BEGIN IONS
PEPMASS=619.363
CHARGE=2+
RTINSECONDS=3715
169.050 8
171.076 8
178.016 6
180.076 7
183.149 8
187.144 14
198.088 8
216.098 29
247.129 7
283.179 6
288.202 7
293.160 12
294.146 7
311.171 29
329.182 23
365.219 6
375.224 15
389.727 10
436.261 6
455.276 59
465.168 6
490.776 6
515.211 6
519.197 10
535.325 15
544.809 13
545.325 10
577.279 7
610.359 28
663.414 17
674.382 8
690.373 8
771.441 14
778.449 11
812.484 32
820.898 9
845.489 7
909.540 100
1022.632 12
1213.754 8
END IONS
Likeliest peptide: QSLPPGLAVKDL
Certainty: confident
Other candidates: none
Chemical formula: C56H96N14O17
Intensity explained: 66%
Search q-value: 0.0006
From protein: Large ribosomal subunit protein eL38 (Rpl38, Q9JJI8)
Location: 58-69
Neutral mass: 1236.711 Da
Residues the ladder does not order: Q1-S2, P5-L7, A8-V9, D11-L12
Fragment matches:
247.129,y2
375.224,y3
545.325,y5
812.484,y8
909.540,y9
455.276,y9^2+
1022.632,y10
216.098,b2
329.182,b3
198.088,b2-18
311.171,b3-18
845.489,b9-18
544.809,b11-18^2+
610.359,parent-18^2+
365.219,LPPG internal
535.325,PPGLAV internal

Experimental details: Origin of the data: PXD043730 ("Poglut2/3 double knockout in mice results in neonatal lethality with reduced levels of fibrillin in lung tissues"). The sample under study is from Mus musculus. Proteins were cut into peptides with trypsin. The instrument in this experiment was Q Exactive; ions were fragmented by HCD.